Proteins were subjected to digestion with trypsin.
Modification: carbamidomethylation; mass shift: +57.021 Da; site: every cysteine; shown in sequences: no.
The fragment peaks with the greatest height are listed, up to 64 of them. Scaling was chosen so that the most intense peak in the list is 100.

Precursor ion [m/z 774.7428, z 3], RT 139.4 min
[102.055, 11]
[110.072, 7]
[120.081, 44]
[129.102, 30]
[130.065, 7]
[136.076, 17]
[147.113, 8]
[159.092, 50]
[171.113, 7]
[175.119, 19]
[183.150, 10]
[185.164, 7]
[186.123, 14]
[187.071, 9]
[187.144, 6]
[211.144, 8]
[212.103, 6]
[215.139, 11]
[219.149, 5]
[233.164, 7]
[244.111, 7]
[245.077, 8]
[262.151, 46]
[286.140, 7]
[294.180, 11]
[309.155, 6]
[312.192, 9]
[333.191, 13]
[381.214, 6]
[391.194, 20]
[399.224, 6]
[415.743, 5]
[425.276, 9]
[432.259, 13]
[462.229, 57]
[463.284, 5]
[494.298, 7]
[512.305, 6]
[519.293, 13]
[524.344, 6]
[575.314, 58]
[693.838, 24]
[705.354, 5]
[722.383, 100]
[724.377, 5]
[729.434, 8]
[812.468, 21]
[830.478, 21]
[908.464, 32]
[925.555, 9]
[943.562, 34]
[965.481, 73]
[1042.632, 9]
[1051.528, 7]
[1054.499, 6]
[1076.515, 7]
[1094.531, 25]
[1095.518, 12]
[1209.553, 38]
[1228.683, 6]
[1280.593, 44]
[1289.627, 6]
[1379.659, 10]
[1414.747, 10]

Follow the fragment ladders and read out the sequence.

Charge 3+ and m/z 774.7428 put the neutral mass of the precursor at 2321.207 Da.

The y ions, taken from the C-terminus, build up from water plus a proton (19.018):
y1 175.119: +156.101 = R
y2 262.151: +87.032 = S
y3 391.194: +129.043 = E
y4 462.229: +71.035 = A
y5 575.314: +113.085 = L/I
y6 722.383: +147.069 = F
y7 908.464: +186.081 = W
y8 965.481: +57.017 = G
y9 1094.531: +129.050 = E
y10 1209.553: +115.022 = D
y11 1280.593: +71.040 = A
y12 1379.659: +99.066 = V
Spacing between the final y ion and MH+: 942.55 = a gap (residues unknown)

b series from the N-terminal end, starting value H+ (1.007):
b2 186.123: +185.116 = a gap that may be G + K (this step gives no order)
b3 333.191: +147.068 = F
b4 432.259: +99.068 = V
b5 519.293: +87.034 = S
b7 729.434: +210.141 = a gap that may be L/I + P (this step gives no order)
b8 830.478: +101.044 = T
b9 943.562: +113.084 = L/I
b10 1042.632: +99.070 = V
b12 1228.683: +186.051 = a gap that may be A + D, or E + G (this step gives no order)
b ion 1414.747: +186.064 = a gap that may be W, or A + D, or E + G (this step gives no order)

What the steps support is <gap 185.116>FVS<gap 210.141>TLVADEGWFLAESR; they leave the rest open. Each L may be isoleucine.

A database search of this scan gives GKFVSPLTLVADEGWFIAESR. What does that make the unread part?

185.116: GK, 185.116 by calculation
210.141: PL, 210.137 by calculation
The peptide's calculated mass is 2321.206 Da.

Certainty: confident, 99%
Fragment assignments:
722.383  y6
965.481  y8
575.314  y5
462.229  y4
159.092  W immonium
262.151  y2
1280.593  y11
120.081  F immonium
1209.553  y10
943.562  b9
908.464  y7
1094.531  y9
830.478  b8
812.468  b8-H2O
391.194  y3
175.119  y1
186.123  b2
333.191  b3
432.259  b4
519.293  b5
294.180  int. PLT-H2O
102.055  E immonium
215.139  int. LT
183.150  int. PL-CO
1414.747  b14
1379.659  y12
312.192  int. PLT
425.276  int. PLTL
187.071  int. AD
1042.632  b10
925.555  b9-H2O
245.077  int. DE
211.144  int. PL
729.434  b7
1076.515  y9-H2O
286.140  int. VAD
171.113  int. VA
524.344  int. PLTLV
187.144  int. LT-CO
399.224  int. SPLT
1228.683  b12
705.354  y6-NH3
463.284  b9-H2O++
415.743  b8++